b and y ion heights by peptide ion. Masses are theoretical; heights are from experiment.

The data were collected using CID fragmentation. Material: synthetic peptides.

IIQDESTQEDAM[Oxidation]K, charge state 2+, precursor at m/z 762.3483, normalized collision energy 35
[227.18,11] b2
[294.15,6] y2
[355.23,15] b3
[365.19,10] y3
[369.16,1] y6++
[419.68,1] y7++
[463.20,3] y8++
[470.26,23] b4
[480.21,27] y4
[585.23,47] y10++
[599.30,62] b5
[609.25,32] y5
[649.26,100] y11++
[686.34,36] b6
[705.81,14] y12++
[737.31,24] y6
[787.38,6] b7
[838.36,27] y7
[915.44,11] b8
[925.39,47] y8
[1044.48,19] b9
[1054.44,17] y9
[1159.51,9] b10
[1169.46,39] y10
[1230.55,5] b11
[1297.52,16] y11
[1377.58,8] b12

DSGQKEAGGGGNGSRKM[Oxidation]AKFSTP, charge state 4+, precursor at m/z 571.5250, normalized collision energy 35
[203.07,3] b2
[217.12,1] y2
[260.09,1] b3
[290.16,1] y5++
[304.15,1] y3
[309.17,1] y8+++
[323.15,1] b6++
[358.66,2] b7++
[361.20,1] y9+++
[387.17,1] b8++
[388.15,2] b4
[390.21,1] y10+++
[399.20,1] y7++
[409.22,2] y11+++
[415.69,1] b9++
[444.20,2] b10++
[447.23,4] y12+++
[451.22,1] y4
[463.24,2] y8++
[466.24,6] y13+++
[472.71,2] b11++
[485.25,7] y14+++
[496.24,2] b16+++
[504.25,16] y15+++
[529.73,3] b12++
[541.29,5] y9++
[546.94,11] y17+++
[558.24,8] b13++
[579.31,1] y5
[584.81,1] y10++
[589.95,1] y18+++
[611.63,1] b19+++
[613.32,11] y11++
[632.65,5] y19+++
[645.28,5] b6
[650.35,1] y6
[660.65,2] b20+++
[670.34,12] y12++
[675.34,3] y20+++
[679.81,3] b15++
[689.66,5] b21+++
[694.34,53] y21+++
[698.85,11] y13++
[716.32,8] b7
[723.36,100] y22+++
[727.36,12] y14++
[743.85,1] b16++
[755.88,12] y15++
[773.34,5] b8
[784.39,7] y16++
[797.39,1] y7
[817.37,1] b17++
[819.90,3] y17++
[830.36,3] b9
[852.89,1] b18++
[884.43,2] y18++
[887.39,1] b10
[916.94,1] b19++
[925.48,1] y8
[944.41,1] b11
[948.47,1] y19++
[990.47,1] b20++
[1058.45,1] b12
[1084.51,1] b22++
[1084.53,1] y22++
[1115.47,1] b13

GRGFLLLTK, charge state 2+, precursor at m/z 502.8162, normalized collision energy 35
[147.11,5] y1
[214.13,4] b2
[248.16,33] y2
[266.16,1] b5++
[271.15,1] b3
[294.21,1] y5++
[322.70,2] b6++
[361.24,14] y3
[379.24,3] b7++
[396.25,1] y7++
[418.22,2] b4
[429.76,11] b8++
[474.31,12] y8++
[474.33,12] y4
[531.30,13] b5
[587.41,3] y5
[644.39,58] b6
[734.48,1] y6
[757.47,100] b7
[791.50,11] y7
[858.52,41] b8
[947.60,1] y8

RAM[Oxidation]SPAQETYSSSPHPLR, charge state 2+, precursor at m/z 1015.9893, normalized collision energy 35
[375.18,6] b3
[385.26,19] y3
[462.21,16] b4
[522.27,8] y9++
[522.31,8] y4
[559.27,4] b5
[619.37,63] y5
[630.30,5] b6
[637.31,4] y11++
[701.34,2] y12++
[706.40,32] y6
[706.81,32] b13++
[755.34,4] b14++
[793.43,30] y7
[823.86,60] b15++
[872.39,14] b16++
[880.46,22] y8
[887.40,78] b8
[902.42,20] y16++
[928.93,20] b17++
[937.94,53] y17++
[988.45,31] b9
[1043.53,21] y9
[1144.57,100] y10
[1151.52,17] b10
[1238.55,10] b11
[1273.62,10] y11
[1325.58,7] b12
[1401.68,6] y12
[1412.61,22] b13
[1472.71,6] y13
[1569.77,45] y14
[1646.72,30] b15
[1656.80,9] y15
[1803.83,3] y16
[1856.86,21] b17
[1874.87,10] y17

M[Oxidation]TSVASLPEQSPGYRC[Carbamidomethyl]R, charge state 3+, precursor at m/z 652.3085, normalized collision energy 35
[246.13,1] y3++
[249.09,7] b2
[327.66,1] y4++
[335.15,1] y2
[336.12,2] b3
[356.17,1] y5++
[404.70,1] y6++
[435.19,2] b4
[448.21,1] y7++
[491.25,1] y3
[506.23,2] b5
[512.24,3] y8++
[576.76,1] y9++
[593.26,2] b6
[625.29,53] y10++
[654.31,1] y4
[681.83,14] y11++
[706.34,1] b7
[711.34,1] y5
[725.35,47] y12++
[760.87,100] y13++
[803.40,1] b8
[808.39,1] y6
[810.40,50] y14++
[810.89,50] b15++
[853.92,60] y15++
[890.90,1] b16++
[895.42,3] y7
[932.44,1] b9
[1023.48,1] y8
[1060.50,1] b10
[1147.53,1] b11
[1152.52,1] y9
[1244.58,1] b12
[1249.57,1] y10
[1464.67,1] b14

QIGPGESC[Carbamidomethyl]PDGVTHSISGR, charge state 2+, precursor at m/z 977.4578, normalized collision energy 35
[299.17,1] b3
[319.17,8] y3
[396.22,1] b4
[432.26,5] y4
[453.25,1] b5
[457.25,1] y9++
[519.29,19] y5
[563.29,3] y11++
[582.29,3] b6
[643.30,2] y12++
[656.35,14] y6
[669.32,3] b7
[686.82,7] y13++
[718.32,5] b14++
[751.34,2] y14++
[757.40,36] y7
[818.38,1] b16++
[828.38,26] y16++
[829.35,7] b8
[856.89,84] y17++
[861.89,1] b17++
[890.40,1] b18++
[913.43,100] y18++
[913.48,100] y9
[926.40,1] b9
[1028.51,3] y10
[1041.43,11] b10
[1098.45,1] b11
[1125.56,36] y11
[1197.52,4] b12
[1285.60,11] y12
[1298.57,1] b13
[1372.63,13] y13
[1435.63,13] b14
[1501.67,1] y14
[1522.66,1] b15
[1635.74,2] b16
[1655.74,1] y16
[1712.77,3] y17
[1722.78,1] b17
[1779.80,1] b18

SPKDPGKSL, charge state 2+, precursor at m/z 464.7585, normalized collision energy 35
[132.10,1] y1
[185.09,2] b2
[219.13,12] y2
[251.16,1] y5++
[308.67,1] y6++
[313.19,6] b3
[347.23,3] y3
[355.70,25] b7++
[372.72,28] y7++
[399.21,19] b8++
[404.25,1] y4
[421.24,6] y8++
[428.21,100] b4
[501.30,95] y5
[525.27,1] b5
[582.29,7] b6
[616.33,5] y6
[710.38,23] b7
[744.43,4] y7
[797.42,1] b8
[841.48,1] y8

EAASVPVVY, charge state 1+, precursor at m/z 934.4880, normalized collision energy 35
[272.12,1] b3
[281.15,4] y2
[359.16,1] b4
[380.22,1] y3
[458.22,5] b5
[477.27,100] y4
[555.28,1] b6
[576.34,2] y5
[654.35,5] b7
[663.37,2] y6
[734.41,2] y7
[753.41,7] b8
[805.45,1] y8

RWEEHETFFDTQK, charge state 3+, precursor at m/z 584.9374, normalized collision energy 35
[172.10,1] b2++
[236.62,2] b3++
[246.13,1] y4++
[275.17,2] y2
[301.14,2] b4++
[319.66,2] y5++
[343.19,6] b2
[369.67,79] b5++
[376.22,52] y3
[393.20,3] y6++
[434.19,100] b6++
[443.72,3] y7++
[472.23,53] b3
[484.71,60] b7++
[491.25,19] y4
[508.24,3] y8++
[558.25,27] b8++
[576.77,62] y9++
[601.27,43] b4
[631.78,9] b9++
[638.31,41] y5
[641.29,27] y10++
[689.30,61] b10++
[738.33,42] b5
[739.82,26] b11++
[785.38,43] y6
[798.85,2] y12++
[803.85,12] b12++
[867.37,10] b6
[886.43,62] y7
[968.42,3] b7
[1015.47,26] y8
[1115.49,2] b8
[1152.53,1] y9
[1262.56,1] b9
[1377.59,1] b10
[1410.62,1] y11

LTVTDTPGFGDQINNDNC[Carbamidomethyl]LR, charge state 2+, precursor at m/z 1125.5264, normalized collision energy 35
[415.26,2] b4
[448.23,4] y3
[530.28,6] b5
[562.28,21] y4
[631.28,16] y10++
[631.33,16] b6
[677.30,13] y5
[728.38,1] b7
[733.33,2] y12++
[791.35,16] y6
[810.37,64] y14++
[860.89,48] y15++
[905.39,60] y7
[918.40,1] y16++
[932.47,15] b9
[968.93,12] y17++
[989.49,3] b10
[1018.46,34] y18++
[1018.47,34] y8
[1068.98,3] y19++
[1104.52,12] b11
[1146.53,21] y9
[1232.58,7] b12
[1261.56,10] y10
[1318.58,52] y11
[1345.66,15] b13
[1459.71,7] b14
[1465.65,9] y12
[1522.67,10] y13
[1573.75,2] b15
[1619.72,100] y14
[1688.78,4] b16
[1720.77,16] y15
[1835.80,8] y16
[1936.85,3] y17
[1962.85,2] b18

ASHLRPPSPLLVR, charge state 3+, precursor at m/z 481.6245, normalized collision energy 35
[148.57,1] b3++
[159.08,1] b2
[175.12,3] y1
[194.14,1] y3++
[205.11,1] b4++
[274.19,1] y2
[283.16,2] b5++
[296.14,9] b3
[299.21,7] y5++
[331.69,2] b6++
[380.22,1] b7++
[387.27,4] y3
[391.25,1] y7++
[409.22,5] b4
[423.73,9] b8++
[439.78,7] y8++
[472.26,7] b9++
[500.36,3] y4
[517.83,39] y9++
[528.80,3] b10++
[565.32,6] b5
[574.37,100] y10++
[585.34,6] b11++
[597.41,10] y5
[634.88,4] b12++
[642.90,35] y11++
[662.37,1] b6
[684.44,1] y6
[686.41,4] y12++
[759.43,1] b7
[781.49,1] y7
[846.46,2] b8
[878.55,4] y8
[1034.65,1] y9
[1056.59,1] b10
[1169.68,1] b11

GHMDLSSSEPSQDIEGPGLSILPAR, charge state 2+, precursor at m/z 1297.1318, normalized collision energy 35
[441.16,4] b4
[456.29,7] y4
[554.24,7] b5
[569.38,2] y5
[641.27,7] b6
[656.41,13] y6
[669.37,1] y13++
[686.28,1] b13++
[728.30,5] b7
[733.40,1] y14++
[769.49,4] y7
[807.34,1] b15++
[815.34,6] b8
[825.45,1] y16++
[826.51,2] y8
[835.85,1] b16++
[884.38,1] b17++
[912.89,1] b18++
[923.57,23] y9
[933.48,1] y18++
[944.38,39] b9
[969.43,1] b19++
[977.00,1] y19++
[980.59,57] y10
[1020.52,1] y20++
[1041.43,2] b10
[1069.49,1] b21++
[1109.63,24] y11
[1128.46,3] b11
[1134.57,1] y22++
[1174.56,1] b23++
[1200.09,2] y23++
[1222.72,27] y12
[1256.52,9] b12
[1268.62,2] y24++
[1337.74,13] y13
[1371.55,16] b13
[1465.80,7] y14
[1484.63,16] b14
[1552.83,4] y15
[1613.67,30] b15
[1649.89,100] y16
[1670.70,12] b16
[1767.75,1] b17
[1778.93,11] y17
[1824.77,1] b18
[1865.96,10] y18
[1937.85,8] b19
[1952.99,10] y19

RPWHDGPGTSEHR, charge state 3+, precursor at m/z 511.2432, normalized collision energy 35
[175.12,9] y1
[221.11,1] y3++
[254.16,12] b2
[264.63,2] y4++
[289.15,13] b4++
[312.18,37] y2
[315.15,9] y5++
[346.67,51] b5++
[375.18,21] b6++
[392.19,32] y7++
[420.70,68] y8++
[423.70,16] b7++
[440.24,30] b3
[441.22,32] y3
[452.21,21] b8++
[478.22,46] y9++
[502.74,100] b9++
[528.25,37] y4
[546.25,9] b10++
[546.74,15] y10++
[577.30,23] b4
[610.78,35] b11++
[629.30,34] y5
[639.78,17] y11++
[679.31,13] b12++
[686.32,22] y6
[688.31,8] y12++
[692.33,61] b5
[749.35,19] b6
[783.37,20] y7
[840.40,20] y8
[846.40,2] b7
[955.42,3] y9
[1004.47,1] b9
[1220.54,1] b11

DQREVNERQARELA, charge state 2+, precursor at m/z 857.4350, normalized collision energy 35
[244.09,1] b2
[332.18,1] y3
[400.19,2] b3
[422.24,1] y7++
[436.20,1] b7++
[488.28,1] y4
[514.25,1] b8++
[529.24,1] b4
[559.32,1] y5
[578.28,1] b9++
[593.32,1] y10++
[613.80,3] b10++
[628.30,1] b5
[657.84,1] y11++
[687.38,2] y6
[691.85,9] b11++
[735.89,3] y12++
[742.35,3] b6
[756.37,3] b12++
[799.92,100] y13++
[812.91,13] b13++
[843.48,7] y7
[871.39,3] b7
[972.52,2] y8
[1027.49,1] b8
[1086.57,1] y9
[1155.55,1] b9
[1185.63,2] y10
[1226.59,1] b10
[1314.68,2] y11
[1382.69,1] b11
[1470.78,1] y12
[1511.73,1] b12